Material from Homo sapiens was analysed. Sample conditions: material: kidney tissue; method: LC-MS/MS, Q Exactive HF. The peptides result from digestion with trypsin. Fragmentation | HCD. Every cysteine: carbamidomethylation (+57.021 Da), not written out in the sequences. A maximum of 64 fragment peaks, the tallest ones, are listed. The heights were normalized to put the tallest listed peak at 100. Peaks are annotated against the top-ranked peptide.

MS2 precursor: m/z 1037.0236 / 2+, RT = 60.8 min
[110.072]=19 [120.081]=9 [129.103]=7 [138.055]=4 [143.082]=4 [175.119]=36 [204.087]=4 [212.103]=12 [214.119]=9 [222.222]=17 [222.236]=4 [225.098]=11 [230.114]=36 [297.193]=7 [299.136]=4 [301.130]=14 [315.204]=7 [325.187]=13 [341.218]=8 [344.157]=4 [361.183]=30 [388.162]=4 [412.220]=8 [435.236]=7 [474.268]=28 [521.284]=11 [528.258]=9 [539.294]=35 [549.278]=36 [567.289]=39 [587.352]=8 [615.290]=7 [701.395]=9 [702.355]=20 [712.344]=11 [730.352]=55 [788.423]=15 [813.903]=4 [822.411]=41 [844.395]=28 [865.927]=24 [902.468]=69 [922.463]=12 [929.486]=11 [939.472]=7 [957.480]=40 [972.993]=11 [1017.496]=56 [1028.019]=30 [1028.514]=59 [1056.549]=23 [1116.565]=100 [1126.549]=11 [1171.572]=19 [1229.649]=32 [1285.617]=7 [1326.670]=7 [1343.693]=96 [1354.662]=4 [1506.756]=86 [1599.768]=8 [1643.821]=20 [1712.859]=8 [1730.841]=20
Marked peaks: y(1) (175.119), y(3) (361.183), y(4) (474.268), y(5) (587.352), y(6) (701.395), y(7) (788.423), y(8) (902.468), y(9) (1017.496), y(10) (1116.565), y(11) (1229.649), y(12) (1343.693), y(13) (1506.756), y(14) (1643.821), y(14)^2 (822.411), y(15) (1730.841), y(15)^2 (865.927), y(16)^2 (922.463), y(17)^2 (972.993), b(3) (230.114), b(6) (567.289), b(7) (730.352), b(8) (844.395), b(9) (957.480), b(10) (1056.549), b(11) (1171.572), b(12) (1285.617), b(15) (1599.768), b(16) (1712.859), y(3)-NH3 (344.157), y(12)-NH3 (1326.670), y(14)-NH3^2 (813.903), b(3)-H2O (212.103), b(4)-H2O (325.187), b(5)-H2O (412.220), b(6)-H2O (549.278), b(7)-H2O (712.344), b(9)-H2O (939.472), a(6) (539.294), a(7) (702.355), a(9) (929.486), prec-H2O^2 (1028.019), prec-NH3^2 (1028.514), internal SH (225.098), internal HY (301.130), internal NIL (341.218), internal SHY (388.162), internal HYNI (528.258), imm. H (110.072)
Matches:
1) GATLSHYNIVN[Deamidated]NSNILGER (prob. 0.99)
Modified residues: deamidation on N11
Theoretical neutral mass: 2072.0287 Da
Mass error: +1.9 ppm
Matched intensity: 92%
Backbone bonds with an ion: 16 of 18